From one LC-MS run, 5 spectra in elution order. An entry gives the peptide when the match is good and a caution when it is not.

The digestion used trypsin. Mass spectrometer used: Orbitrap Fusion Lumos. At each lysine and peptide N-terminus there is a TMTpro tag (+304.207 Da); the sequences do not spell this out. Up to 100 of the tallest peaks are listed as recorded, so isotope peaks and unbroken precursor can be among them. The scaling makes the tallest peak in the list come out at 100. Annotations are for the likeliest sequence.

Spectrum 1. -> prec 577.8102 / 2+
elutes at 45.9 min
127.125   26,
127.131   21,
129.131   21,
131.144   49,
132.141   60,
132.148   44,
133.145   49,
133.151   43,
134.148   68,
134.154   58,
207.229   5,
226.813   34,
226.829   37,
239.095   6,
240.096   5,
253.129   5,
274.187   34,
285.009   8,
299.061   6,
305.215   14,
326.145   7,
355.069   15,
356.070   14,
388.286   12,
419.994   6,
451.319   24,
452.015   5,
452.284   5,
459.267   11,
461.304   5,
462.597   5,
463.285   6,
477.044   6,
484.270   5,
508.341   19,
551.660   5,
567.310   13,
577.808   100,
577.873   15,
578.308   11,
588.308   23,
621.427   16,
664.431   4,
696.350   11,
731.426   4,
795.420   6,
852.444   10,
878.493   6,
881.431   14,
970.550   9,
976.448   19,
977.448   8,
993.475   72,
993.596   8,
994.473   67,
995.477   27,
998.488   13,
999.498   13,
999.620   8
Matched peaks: y2+ = 274.19; y4+ = 459.27; y5+ = 588.31; b1+ = 452.28; b2+ = 567.31; b3+ = 696.35; b5+ = 881.43; parent++ = 577.81; intact tag = 305.22; reporter ion = 127.13; reporter ion = 127.13; reporter ion = 129.13; reporter ion = 131.14; reporter ion = 132.14; reporter ion = 132.15; reporter ion = 133.15; reporter ion = 133.15; reporter ion = 134.15; reporter ion = 134.15; parent++ isotope = 578.31
Interpretation: FDENAVR (confidence 0.45) or another sequence or form (confidence 0.55)

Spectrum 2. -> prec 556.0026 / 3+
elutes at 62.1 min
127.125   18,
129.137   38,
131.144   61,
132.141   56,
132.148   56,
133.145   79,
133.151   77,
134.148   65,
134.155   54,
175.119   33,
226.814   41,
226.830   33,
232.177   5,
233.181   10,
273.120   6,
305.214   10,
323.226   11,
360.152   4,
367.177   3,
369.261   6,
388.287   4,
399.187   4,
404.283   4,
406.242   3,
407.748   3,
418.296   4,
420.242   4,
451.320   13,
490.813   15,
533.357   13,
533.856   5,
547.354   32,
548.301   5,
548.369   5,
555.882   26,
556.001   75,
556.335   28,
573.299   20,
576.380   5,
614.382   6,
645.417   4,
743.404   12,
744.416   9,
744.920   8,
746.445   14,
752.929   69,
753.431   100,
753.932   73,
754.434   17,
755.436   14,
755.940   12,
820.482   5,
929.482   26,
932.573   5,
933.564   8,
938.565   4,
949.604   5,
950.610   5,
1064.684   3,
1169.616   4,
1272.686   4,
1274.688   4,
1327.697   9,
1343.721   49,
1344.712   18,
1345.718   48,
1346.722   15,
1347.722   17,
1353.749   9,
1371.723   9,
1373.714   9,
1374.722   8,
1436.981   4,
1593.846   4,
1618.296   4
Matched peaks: y1+ = 175.12; y5+ = 573.30; y7+ = 743.40; y8+ = 929.48; b1++ = 369.26; b3++ = 490.81; b4++ = 547.35; b6++ = 645.42; b8++ = 746.45; y2-NH3+ = 273.12; y3-NH3+ = 360.15; parent+++ = 556.00; int PVSD = 399.19; intact tag = 305.21; reporter ion = 127.13; reporter ion = 129.14; reporter ion = 131.14; reporter ion = 132.14; reporter ion = 132.15; reporter ion = 133.15; reporter ion = 133.15; reporter ion = 134.15; reporter ion = 134.16; parent+++ isotope = 556.34
Interpretation: KWGLPVSDR (confidence 0.95)

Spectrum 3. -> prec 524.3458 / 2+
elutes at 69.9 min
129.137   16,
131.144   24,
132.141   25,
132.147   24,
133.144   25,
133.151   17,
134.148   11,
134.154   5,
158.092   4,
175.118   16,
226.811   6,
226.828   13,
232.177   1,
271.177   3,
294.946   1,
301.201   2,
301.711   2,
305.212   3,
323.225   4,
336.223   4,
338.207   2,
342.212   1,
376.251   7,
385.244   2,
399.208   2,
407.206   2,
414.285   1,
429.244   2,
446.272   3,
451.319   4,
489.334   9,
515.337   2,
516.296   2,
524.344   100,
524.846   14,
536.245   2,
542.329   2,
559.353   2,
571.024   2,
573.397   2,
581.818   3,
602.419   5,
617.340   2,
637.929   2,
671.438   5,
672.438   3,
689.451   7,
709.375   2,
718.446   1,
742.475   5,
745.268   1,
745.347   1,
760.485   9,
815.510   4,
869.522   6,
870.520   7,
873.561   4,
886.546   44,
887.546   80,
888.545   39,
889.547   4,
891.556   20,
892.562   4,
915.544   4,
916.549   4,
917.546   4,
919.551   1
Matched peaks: y1+ = 175.12; y4+ = 446.27; y5+ = 559.35; b1+ = 376.25; b2+ = 489.33; b3+ = 602.42; b4+ = 689.45; b5+ = 760.49; b6+ = 873.56; y1-NH3+ = 158.09; y2-NH3+ = 271.18; y3-NH3+ = 342.21; y4-NH3+ = 429.24; y5-NH3+ = 542.33; b4-H2O+ = 671.44; b5-H2O+ = 742.48; parent-H2O++ = 515.34; parent++ = 524.34; int ILSA = 385.24; intact tag = 305.21; reporter ion = 129.14; reporter ion = 131.14; reporter ion = 132.14; reporter ion = 132.15; reporter ion = 133.14; reporter ion = 133.15; reporter ion = 134.15; reporter ion = 134.15; parent++ isotope = 524.85; b4-H2O+ isotope = 672.44
Interpretation: AILSALR (confidence 0.90)

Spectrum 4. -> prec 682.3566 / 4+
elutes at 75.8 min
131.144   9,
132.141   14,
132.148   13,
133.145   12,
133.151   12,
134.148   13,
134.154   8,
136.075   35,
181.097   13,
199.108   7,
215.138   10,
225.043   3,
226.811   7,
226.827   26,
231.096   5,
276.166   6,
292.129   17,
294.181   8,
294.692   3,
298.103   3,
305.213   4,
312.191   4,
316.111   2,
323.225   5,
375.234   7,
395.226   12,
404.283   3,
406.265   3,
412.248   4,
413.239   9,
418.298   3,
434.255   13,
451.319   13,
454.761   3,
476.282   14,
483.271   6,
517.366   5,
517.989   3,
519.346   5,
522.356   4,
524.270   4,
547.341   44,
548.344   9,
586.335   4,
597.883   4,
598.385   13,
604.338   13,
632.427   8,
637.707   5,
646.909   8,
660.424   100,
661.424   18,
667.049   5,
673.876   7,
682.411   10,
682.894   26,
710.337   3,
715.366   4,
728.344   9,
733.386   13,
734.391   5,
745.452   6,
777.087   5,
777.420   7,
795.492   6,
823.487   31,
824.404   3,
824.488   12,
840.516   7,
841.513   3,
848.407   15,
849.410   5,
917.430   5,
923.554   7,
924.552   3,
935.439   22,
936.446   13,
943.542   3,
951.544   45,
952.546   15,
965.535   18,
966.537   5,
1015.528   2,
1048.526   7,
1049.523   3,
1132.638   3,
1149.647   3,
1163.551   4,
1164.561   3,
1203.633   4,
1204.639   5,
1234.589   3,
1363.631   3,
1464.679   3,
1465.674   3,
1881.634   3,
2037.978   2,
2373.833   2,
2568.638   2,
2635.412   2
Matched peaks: y2+ = 276.17; y3+ = 375.23; y4+ = 476.28; y5+ = 604.34; y6+ = 733.39; y7+ = 848.41; y8+ = 935.44; y9+ = 1048.53; y10+ = 1163.55; y11+ = 1234.59; y12+ = 1363.63; y13+ = 1464.68; b1+ = 434.26; b2+ = 547.34; b3+ = 660.42; b4+ = 823.49; b5+ = 951.54; b7+ = 1149.65; y5-H2O+ = 586.34; y6-H2O+ = 715.37; y8-H2O+ = 917.43; a1+ = 406.27; a2+ = 519.35; a3+ = 632.43; a4+ = 795.49; a5+ = 923.55; int PT-H2O = 181.10; int PT = 199.11; int TL = 215.14; int TE = 231.10; int YQ = 292.13; int PTL-H2O = 294.18; int EAD-H2O = 298.10; int PTL = 312.19; int EAD = 316.11; int PTLT = 413.24; imm. Y = 136.08; intact tag = 305.21; reporter ion = 131.14; reporter ion = 132.14; reporter ion = 132.15; reporter ion = 133.15; reporter ion = 133.15; reporter ion = 134.15; reporter ion = 134.15; b2+ isotope = 548.34; b3+ isotope = 661.42; y6+ isotope = 734.39; b4+ isotope = 824.49; y7+ isotope = 849.41; a5+ isotope = 924.55; y8+ isotope = 936.45; b5+ isotope = 952.55; y9+ isotope = 1049.52; y10+ isotope = 1164.56; y13+ isotope = 1465.67
Interpretation: ELIYQPTLTEADLSDEQTVTR (confidence 0.99)

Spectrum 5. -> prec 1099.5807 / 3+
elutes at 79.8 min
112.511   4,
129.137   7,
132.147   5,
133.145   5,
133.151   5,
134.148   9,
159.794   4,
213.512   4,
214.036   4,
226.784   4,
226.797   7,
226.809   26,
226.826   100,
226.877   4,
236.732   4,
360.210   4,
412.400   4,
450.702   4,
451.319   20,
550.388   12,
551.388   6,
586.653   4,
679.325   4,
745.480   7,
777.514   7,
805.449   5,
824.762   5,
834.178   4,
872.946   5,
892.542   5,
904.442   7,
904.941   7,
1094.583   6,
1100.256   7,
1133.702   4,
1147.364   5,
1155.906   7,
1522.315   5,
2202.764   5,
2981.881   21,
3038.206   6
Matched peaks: y1+ = 451.32; y2+ = 550.39; y4+ = 777.51; y5+ = 892.54; b4+ = 805.45; b13++ = 904.44; reporter ion = 129.14; reporter ion = 132.15; reporter ion = 133.15; reporter ion = 133.15; reporter ion = 134.15; y2+ isotope = 551.39; b13++ isotope = 904.94
Interpretation: TNREPVM(+15.99)NLSESEVQEQLDNLVK (confidence 0.90)